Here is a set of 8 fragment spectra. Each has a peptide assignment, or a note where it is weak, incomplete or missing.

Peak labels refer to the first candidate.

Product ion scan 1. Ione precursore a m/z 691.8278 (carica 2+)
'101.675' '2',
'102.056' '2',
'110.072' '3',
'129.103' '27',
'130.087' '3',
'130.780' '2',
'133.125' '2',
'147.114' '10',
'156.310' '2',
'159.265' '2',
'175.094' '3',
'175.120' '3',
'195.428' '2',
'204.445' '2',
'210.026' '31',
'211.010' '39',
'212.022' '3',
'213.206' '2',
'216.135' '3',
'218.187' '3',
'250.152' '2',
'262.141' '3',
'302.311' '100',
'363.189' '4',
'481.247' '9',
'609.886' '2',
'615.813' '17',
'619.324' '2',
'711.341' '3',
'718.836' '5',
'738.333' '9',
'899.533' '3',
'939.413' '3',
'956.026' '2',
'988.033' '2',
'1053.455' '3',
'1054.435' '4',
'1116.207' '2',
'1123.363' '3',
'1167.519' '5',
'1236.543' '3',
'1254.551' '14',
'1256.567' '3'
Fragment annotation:
m/z 147.114: y1 +K
m/z 262.141: y2 +D
m/z 363.189: y3 +T
m/z 738.333: y6 +PYD
m/z 939.413: y8 +SN
m/z 1054.435: y9 +D
m/z 1167.519: y10 +I
m/z 1254.551: y11 +S
m/z 216.135: b2 +KS
m/z 1236.543: b11
m/z 129.103: y1-H2O
m/z 130.087: y1-NH3
Shortlist:
1. KSIDSNPYDTDK [0.99]

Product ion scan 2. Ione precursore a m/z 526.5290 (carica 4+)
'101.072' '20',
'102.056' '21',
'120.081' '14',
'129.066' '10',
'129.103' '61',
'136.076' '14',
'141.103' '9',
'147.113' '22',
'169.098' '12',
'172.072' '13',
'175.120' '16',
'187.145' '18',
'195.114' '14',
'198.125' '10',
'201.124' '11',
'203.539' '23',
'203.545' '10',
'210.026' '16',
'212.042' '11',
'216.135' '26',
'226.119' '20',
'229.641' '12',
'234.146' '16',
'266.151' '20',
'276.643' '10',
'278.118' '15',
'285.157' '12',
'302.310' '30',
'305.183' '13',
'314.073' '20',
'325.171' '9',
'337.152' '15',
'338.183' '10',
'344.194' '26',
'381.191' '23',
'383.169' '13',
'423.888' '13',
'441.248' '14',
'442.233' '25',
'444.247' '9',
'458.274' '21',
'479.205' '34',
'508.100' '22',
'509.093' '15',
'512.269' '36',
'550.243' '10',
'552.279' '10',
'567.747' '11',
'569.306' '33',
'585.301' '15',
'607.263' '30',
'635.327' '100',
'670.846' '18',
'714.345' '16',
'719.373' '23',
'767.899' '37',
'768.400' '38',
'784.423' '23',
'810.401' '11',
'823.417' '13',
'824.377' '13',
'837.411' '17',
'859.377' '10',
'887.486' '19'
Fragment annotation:
m/z 147.113: y1 +K
m/z 234.146: y2 +S
m/z 305.183: y3 +A
m/z 887.486: y8
m/z 444.247: y8^2
m/z 635.327: y12^2
m/z 423.888: y12^3
m/z 670.846: y13^2 +A
m/z 719.373: y14^2 +P
m/z 767.899: y15^2 +P
m/z 512.269: y15^3
m/z 216.135: b2 +SK
m/z 344.194: b3 +Q
m/z 441.248: b4 +P
m/z 569.306: b5 +Q
m/z 285.157: b5^2
m/z 129.103: y1-H2O
m/z 823.417: y16-NH3^2
m/z 198.125: b2-H2O
m/z 552.279: b5-NH3
m/z 276.643: b5-NH3^2
m/z 325.171: b6-NH3^2
m/z 226.119: int. APG
m/z 266.151: int. PPA
m/z 383.169: int. PGNN
m/z 101.072: immonium Q
m/z 102.056: immonium E
m/z 768.400: y15^2+i
Shortlist:
1. SKQPQPPAPGNNPEKEVASK [0.99]

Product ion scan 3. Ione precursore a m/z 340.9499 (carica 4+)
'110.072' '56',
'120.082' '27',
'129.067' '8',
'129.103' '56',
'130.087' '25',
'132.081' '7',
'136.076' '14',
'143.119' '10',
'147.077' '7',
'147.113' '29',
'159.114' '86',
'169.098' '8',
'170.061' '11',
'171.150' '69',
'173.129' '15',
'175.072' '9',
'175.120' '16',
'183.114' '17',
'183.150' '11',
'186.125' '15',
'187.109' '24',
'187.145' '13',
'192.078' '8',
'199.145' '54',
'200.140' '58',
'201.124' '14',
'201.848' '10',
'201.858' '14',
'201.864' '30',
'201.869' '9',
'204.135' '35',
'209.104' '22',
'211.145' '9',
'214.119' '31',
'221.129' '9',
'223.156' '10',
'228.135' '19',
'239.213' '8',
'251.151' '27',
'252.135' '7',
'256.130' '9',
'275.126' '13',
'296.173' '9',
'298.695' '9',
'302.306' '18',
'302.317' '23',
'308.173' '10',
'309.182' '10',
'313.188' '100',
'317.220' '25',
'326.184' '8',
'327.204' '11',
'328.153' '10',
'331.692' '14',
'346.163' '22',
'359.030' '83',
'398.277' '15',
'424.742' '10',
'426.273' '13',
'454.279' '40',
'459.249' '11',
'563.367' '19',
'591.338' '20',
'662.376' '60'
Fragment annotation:
m/z 147.113: y1 +K
m/z 204.135: y2 +G
m/z 317.220: y3 +L
m/z 159.114: y3^2
m/z 454.279: y4 +H
m/z 591.338: y5 +H
m/z 296.173: y5^2
m/z 662.376: y6 +A
m/z 331.692: y6^2
m/z 424.742: y8^2 +SV
m/z 199.145: b2 +VV
m/z 313.188: b3 +N
m/z 426.273: b4 +L
m/z 129.103: y1-H2O
m/z 130.087: y1-NH3
m/z 186.125: y2-H2O
m/z 187.109: y2-NH3
m/z 459.249: y9-H2O^2
m/z 171.150: a2
m/z 398.277: a4
m/z 147.077: int. SS-CO
m/z 173.129: int. LS-CO
m/z 175.072: int. SS
m/z 183.114: int. LS-H2O
m/z 200.140: int. NL-CO
m/z 201.124: int. LS
m/z 209.104: int. AH
m/z 214.119: int. VN
m/z 223.156: int. HL-CO
m/z 228.135: int. NL
m/z 251.151: int. HL
m/z 275.126: int. HH
m/z 308.173: int. VAH
m/z 327.204: int. VNL
m/z 346.163: int. AHH
m/z 110.072: immonium H
Shortlist:
1. VVNLSSVAHHLGK [0.99]

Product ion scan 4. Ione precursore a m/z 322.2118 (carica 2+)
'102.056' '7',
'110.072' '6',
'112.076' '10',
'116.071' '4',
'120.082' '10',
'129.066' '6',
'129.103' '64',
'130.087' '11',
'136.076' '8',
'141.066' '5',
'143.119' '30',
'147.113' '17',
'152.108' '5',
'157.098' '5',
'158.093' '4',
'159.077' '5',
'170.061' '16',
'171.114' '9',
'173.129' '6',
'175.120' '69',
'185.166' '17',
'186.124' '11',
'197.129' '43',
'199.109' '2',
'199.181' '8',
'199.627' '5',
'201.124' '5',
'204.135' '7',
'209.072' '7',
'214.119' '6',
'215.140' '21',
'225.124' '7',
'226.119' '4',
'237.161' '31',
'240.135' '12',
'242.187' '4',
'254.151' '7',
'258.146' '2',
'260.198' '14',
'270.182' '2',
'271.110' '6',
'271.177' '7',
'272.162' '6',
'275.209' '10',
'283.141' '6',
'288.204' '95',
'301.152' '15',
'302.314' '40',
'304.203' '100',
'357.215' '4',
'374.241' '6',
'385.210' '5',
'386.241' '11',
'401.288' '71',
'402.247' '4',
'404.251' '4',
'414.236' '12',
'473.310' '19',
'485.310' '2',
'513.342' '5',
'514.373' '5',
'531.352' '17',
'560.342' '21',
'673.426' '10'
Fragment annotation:
m/z 147.113: y1 +K
m/z 260.198: y2 +L
m/z 374.241: y4 +GG
m/z 473.310: y5 +V
m/z 237.161: y5^2
m/z 171.114: b2 +GL
m/z 270.182: b3 +V
m/z 129.103: y1-H2O
m/z 130.087: y1-NH3
m/z 357.215: y4-NH3
m/z 143.119: a2
m/z 242.187: a3
Shortlist:
1. GLVGGLK [0.80]

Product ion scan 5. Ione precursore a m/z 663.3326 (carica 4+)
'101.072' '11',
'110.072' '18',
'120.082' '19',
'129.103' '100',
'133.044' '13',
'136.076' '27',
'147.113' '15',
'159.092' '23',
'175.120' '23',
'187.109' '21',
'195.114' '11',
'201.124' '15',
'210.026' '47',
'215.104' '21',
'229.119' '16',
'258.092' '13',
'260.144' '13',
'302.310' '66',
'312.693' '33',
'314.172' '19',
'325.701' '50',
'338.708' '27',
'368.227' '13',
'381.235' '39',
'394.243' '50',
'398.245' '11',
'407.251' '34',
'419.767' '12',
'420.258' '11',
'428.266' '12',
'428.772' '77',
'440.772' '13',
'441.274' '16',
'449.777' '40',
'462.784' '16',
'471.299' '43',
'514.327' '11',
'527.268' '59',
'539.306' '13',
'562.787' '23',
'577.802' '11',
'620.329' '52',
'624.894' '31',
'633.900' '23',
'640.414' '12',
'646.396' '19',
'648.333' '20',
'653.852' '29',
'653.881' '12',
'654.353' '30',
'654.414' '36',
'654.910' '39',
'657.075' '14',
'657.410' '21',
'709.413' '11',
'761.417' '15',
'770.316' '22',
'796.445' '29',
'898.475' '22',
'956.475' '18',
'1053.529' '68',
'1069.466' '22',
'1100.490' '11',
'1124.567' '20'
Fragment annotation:
m/z 175.120: y1 +R
m/z 539.306: y4 +NHL
m/z 709.413: y6 +AV
m/z 796.445: y7 +S
m/z 956.475: y8 +C(cam)
m/z 1053.529: y9 +P
m/z 527.268: y9^2
m/z 1124.567: y10 +A
m/z 562.787: y10^2
m/z 260.144: b2 +MK
m/z 1100.490: b11
m/z 407.251: y3-H2O
m/z 110.072: immonium H
m/z 133.044: immonium C(cam)
Shortlist:
1. MKPPAAC(cam)TGDALDVVAPC(cam)SAVNHLR [0.90]

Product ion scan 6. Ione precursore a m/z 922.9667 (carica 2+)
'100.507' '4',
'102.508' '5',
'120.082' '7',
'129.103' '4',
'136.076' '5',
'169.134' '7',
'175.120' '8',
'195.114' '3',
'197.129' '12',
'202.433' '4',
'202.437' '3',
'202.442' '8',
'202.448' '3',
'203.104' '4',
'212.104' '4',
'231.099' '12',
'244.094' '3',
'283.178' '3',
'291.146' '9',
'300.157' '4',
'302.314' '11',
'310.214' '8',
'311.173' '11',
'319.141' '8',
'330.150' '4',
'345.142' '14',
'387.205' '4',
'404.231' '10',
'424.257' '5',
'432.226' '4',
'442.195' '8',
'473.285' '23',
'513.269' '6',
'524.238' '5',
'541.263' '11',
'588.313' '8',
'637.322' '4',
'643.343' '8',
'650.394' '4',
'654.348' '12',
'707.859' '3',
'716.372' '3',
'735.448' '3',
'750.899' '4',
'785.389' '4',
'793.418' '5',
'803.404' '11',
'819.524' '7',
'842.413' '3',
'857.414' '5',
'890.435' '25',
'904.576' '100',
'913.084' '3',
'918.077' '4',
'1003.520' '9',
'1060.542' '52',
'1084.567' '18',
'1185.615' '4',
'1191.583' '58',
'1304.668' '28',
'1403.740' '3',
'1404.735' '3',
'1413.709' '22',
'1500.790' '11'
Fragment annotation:
m/z 643.343: y6
m/z 1084.567: y11
m/z 1185.615: y12 +T
m/z 1413.709: y14 +PM
m/z 319.141: b4
m/z 432.226: b5 +L
m/z 129.103: y1-H2O
m/z 291.146: a4
m/z 404.231: a5
m/z 120.082: immonium F
Shortlist:
1. GGGFLPMTPTATAPEGNVK [0.90]

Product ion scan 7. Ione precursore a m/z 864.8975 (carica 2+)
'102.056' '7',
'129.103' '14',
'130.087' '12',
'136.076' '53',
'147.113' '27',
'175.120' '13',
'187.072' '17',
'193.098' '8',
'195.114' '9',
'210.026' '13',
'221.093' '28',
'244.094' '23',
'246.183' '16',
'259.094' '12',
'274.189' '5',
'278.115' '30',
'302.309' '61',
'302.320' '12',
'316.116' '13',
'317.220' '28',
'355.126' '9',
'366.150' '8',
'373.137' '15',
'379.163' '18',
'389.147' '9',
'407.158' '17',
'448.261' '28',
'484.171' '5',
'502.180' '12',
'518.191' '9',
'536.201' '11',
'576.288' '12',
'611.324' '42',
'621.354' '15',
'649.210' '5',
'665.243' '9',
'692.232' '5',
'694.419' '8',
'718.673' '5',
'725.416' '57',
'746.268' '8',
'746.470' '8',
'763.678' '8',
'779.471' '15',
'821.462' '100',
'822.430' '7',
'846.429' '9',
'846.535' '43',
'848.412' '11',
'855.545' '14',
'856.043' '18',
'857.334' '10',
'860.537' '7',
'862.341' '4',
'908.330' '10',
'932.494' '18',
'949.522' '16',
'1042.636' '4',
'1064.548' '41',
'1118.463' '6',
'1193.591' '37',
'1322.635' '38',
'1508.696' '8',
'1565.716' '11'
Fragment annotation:
m/z 147.113: y1 +K
m/z 246.183: y2 +V
m/z 317.220: y3 +A
m/z 448.261: y4 +M
m/z 611.324: y5 +Y
m/z 821.462: y7 +PI
m/z 949.522: y8 +Q
m/z 1064.548: y9 +D
m/z 1193.591: y10 +E
m/z 1322.635: y11 +E
m/z 1508.696: y13 +GE
m/z 1565.716: y14 +G
m/z 221.093: b2 +YG
m/z 278.115: b3 +G
m/z 407.158: b4 +E
m/z 536.201: b5 +E
m/z 665.243: b6 +E
m/z 908.330: b8 +DQ
m/z 1118.463: b10 +PI
m/z 129.103: y1-H2O
m/z 130.087: y1-NH3
m/z 932.494: y8-NH3
m/z 389.147: b4-H2O
m/z 518.191: b5-H2O
m/z 193.098: a2
m/z 379.163: a4
m/z 187.072: int. GE
m/z 244.094: int. DQ
m/z 259.094: int. EE
m/z 316.116: int. GEE
m/z 355.126: int. EDQ-H2O
m/z 366.150: int. YMA
m/z 373.137: int. EDQ
m/z 502.180: int. EEDQ
m/z 576.288: int. PIYMA
m/z 102.056: immonium E
m/z 136.076: immonium Y
Shortlist:
1. YGGEEEDQPIYMAVK [0.99]

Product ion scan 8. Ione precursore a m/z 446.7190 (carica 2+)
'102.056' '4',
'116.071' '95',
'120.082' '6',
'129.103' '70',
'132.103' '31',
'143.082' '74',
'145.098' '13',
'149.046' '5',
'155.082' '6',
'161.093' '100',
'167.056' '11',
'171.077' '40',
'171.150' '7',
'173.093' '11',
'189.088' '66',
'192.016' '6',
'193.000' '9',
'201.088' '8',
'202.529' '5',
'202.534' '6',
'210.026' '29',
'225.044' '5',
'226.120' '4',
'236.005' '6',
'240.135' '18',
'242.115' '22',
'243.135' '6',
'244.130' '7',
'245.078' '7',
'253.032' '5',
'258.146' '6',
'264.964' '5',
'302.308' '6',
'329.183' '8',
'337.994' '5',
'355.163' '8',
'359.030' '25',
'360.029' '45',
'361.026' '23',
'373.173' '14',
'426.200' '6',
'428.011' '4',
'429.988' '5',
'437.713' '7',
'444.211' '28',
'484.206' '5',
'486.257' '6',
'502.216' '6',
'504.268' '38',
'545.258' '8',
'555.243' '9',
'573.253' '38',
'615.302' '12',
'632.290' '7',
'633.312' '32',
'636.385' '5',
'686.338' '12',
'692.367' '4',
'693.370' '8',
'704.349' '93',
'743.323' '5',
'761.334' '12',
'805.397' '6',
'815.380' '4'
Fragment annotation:
m/z 132.103: y1 +L
m/z 504.268: y4 +KDE
m/z 633.312: y5 +E
m/z 704.349: y6 +A
m/z 805.397: y7 +T
m/z 189.088: b2 +ST
m/z 632.290: b6
m/z 761.334: b7 +E
m/z 243.135: y2-H2O
m/z 486.257: y4-H2O
m/z 615.302: y5-H2O
m/z 686.338: y6-H2O
m/z 171.077: b2-H2O
m/z 242.115: b3-H2O
m/z 743.323: b7-H2O
m/z 161.093: a2
m/z 437.713: precursor-H2O^2
m/z 145.098: int. TA-CO
m/z 155.082: int. TA-H2O
m/z 173.093: int. TA
m/z 201.088: int. AE
m/z 240.135: int. EK-H2O
m/z 244.130: int. KD
m/z 245.078: int. DE
m/z 258.146: int. EK
m/z 329.183: int. AEK
m/z 355.163: int. EKD-H2O
m/z 373.173: int. EKD
m/z 444.211: int. AEKD
m/z 502.216: int. EKDE
m/z 102.056: immonium E
Shortlist:
1. STAEKDEL [0.99]

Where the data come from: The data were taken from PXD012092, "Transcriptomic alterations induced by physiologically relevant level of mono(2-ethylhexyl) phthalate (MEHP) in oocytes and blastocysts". Sample: Bos taurus. The study tests whether a physiologically relevant residual level of MEHP (20 nM) during in vitro maturation of bovine oocytes alters the oocytes and the blastocysts derived from them. The oocytes were matured with or without MEHP for 22 h, and a feasibility proteomic comparison was made on pools of 200 mature oocytes per group (control and MEHP). Experimental condition: material: in vitro matured oocytes (pool of 200). Protease for the digest: trypsin. The spectra were recorded on Q Exactive.